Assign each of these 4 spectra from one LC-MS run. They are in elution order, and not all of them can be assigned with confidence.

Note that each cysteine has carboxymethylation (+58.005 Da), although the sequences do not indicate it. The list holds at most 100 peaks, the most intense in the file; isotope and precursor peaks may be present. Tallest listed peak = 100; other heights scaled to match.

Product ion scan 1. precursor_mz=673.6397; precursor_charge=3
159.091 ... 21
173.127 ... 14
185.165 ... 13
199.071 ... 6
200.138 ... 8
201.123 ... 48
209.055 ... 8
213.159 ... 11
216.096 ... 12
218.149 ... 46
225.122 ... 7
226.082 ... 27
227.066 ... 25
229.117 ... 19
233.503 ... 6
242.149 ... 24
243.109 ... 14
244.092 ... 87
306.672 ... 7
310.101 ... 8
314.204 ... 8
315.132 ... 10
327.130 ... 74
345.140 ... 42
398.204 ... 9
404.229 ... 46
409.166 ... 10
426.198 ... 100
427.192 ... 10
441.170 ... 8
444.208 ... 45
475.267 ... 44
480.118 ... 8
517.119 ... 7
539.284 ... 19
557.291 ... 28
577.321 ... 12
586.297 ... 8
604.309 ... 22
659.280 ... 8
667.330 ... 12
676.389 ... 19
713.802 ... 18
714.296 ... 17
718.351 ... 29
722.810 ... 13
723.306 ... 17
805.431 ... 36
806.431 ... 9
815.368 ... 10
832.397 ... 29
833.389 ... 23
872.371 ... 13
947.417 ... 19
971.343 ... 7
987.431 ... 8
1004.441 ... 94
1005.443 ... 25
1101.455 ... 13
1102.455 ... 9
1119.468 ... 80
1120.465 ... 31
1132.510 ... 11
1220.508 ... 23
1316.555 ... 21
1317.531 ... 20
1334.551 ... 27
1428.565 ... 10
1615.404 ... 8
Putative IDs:
1) DQTVIQNTDGN[Deamidated]NNEAWAK: 85%
2) DQTVIQNTDGNN[Deamidated]NEAWAK: 10%
Fragment annotation for the leading candidate: 426.198 [b4-H2O], 1004.441 [y9], 244.092 [b2], 1119.468 [y10], 327.130 [b3-H2O], 201.123 [y2-NH3], 218.149 [y2], 404.229 [y3], 444.208 [b4], 475.267 [y4], 345.140 [b3], 1120.465 [y10 13C], 718.351 [y6], 832.397 [y7], 557.291 [b5], 1334.551 [y12], 226.082 [b2-H2O], 227.066 [b2-NH3], 1005.443 [y9 13C], 242.149 [internal IQ], 1220.508 [y11], 604.309 [y5], 1316.555 [y12-H2O], 159.091 [imm W], 1317.531 [y12-NH3], 947.417 [y8], 539.284 [b5-H2O], 723.306 [y13-NH3(2+)], 243.109 [internal QN], 185.165 [internal VI-CO], 722.810 [y13-H2O(2+)], 1101.455 [y10-H2O], 216.096 [a2], 213.159 [internal VI], 815.368 [y7-NH3], 315.132 [internal NEA], 1102.455 [y10-H2O 13C], 200.138 [y2-H2O], 586.297 [y5-H2O], 314.204 [internal TVI]

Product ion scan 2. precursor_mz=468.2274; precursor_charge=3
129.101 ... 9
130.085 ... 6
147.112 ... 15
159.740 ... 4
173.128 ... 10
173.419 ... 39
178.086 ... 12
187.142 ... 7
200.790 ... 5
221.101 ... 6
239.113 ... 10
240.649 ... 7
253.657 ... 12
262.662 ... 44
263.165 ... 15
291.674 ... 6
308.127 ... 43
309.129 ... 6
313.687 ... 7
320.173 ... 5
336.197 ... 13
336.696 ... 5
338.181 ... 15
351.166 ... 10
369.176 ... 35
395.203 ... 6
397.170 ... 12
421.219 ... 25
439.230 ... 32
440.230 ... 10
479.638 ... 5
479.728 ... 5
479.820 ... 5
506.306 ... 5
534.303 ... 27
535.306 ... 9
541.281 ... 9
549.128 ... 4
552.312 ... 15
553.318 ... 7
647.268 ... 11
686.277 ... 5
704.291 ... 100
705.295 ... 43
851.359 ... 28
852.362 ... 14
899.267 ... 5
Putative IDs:
1) SLHTLFGD[Dehydrated]ELCK: 55%
2) SLHTLFGDE[Dehydrated]LCK: 30%
Fragment annotation for the leading candidate: 704.291 [y6], 705.295 [y6 13C], 308.127 [y2], 439.230 [b4], 851.359 [y7], 534.303 [b5-H2O], 338.181 [b3], 552.312 [b5], 147.112 [y1], 852.362 [y7 13C], 397.170 [internal GD[Dehydrated]EL], 647.268 [y5], 239.113 [internal HT], 440.230 [b4 13C], 173.128 [a2], 535.306 [b5-H2O 13C], 129.101 [y1-H2O], 553.318 [b5 13C], 130.085 [y1-NH3], 309.129 [y2 13C], 221.101 [internal HT-H2O], 686.277 [y6-H2O], 320.173 [b3-H2O]

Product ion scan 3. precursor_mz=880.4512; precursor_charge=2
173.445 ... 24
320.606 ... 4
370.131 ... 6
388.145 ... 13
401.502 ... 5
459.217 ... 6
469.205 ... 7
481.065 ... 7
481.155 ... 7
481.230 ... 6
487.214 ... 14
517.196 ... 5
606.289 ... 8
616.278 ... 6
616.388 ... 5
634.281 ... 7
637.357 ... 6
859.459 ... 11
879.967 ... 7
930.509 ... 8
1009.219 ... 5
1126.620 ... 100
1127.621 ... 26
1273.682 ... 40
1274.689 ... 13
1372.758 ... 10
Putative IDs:
1) N[Deamidated]GSGAVFPVAGADVQTLR: 85%
Fragment annotation: 1126.620 [y11], 1273.682 [y12], 1127.621 [y11 13C], 487.214 [b6], 388.145 [b5], 1274.689 [y12 13C], 859.459 [y8], 1372.758 [y13], 606.289 [a7], 930.509 [y9], 469.205 [b6-H2O], 634.281 [b7], 370.131 [b5-H2O], 616.278 [b7-H2O], 459.217 [a6], 637.357 [y12(2+)], 616.388 [y5]

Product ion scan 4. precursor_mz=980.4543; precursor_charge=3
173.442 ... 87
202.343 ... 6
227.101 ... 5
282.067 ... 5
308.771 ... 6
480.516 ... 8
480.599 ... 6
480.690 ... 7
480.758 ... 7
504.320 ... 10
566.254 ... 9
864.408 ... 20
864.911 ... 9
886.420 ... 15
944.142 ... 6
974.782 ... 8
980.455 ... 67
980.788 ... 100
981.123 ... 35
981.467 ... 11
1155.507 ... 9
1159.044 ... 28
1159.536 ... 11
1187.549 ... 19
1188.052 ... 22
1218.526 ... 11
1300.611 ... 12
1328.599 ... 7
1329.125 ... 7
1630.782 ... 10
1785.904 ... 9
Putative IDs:
1) GPEGPQGPP[Oxidation]GHQGPPGPDECEILDIIMK: 35%
Fragment annotation: 980.788 [precursor(3+) 13C], 980.455 [precursor(3+)], 981.123 [precursor(3+) 13C2], 1159.044 [y21(2+)], 1188.052 [y22(2+) 13C], 864.408 [y15(2+)], 1187.549 [y22(2+)], 1159.536 [y21(2+) 13C], 1218.526 [b24(2+)], 1630.782 [y14], 504.320 [y4], 864.911 [y15(2+) 13C], 1155.507 [b12], 566.254 [b6], 974.782 [precursor-NH3(3+)], 1328.599 [y25(2+)], 227.101 [internal PE]

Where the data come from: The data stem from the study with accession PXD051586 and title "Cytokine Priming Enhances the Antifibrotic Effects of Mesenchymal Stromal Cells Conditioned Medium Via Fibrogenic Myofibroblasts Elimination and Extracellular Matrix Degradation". Organism of origin: Homo sapiens. Protein digestion was performed with trypsin. MS used: Orbitrap Fusion.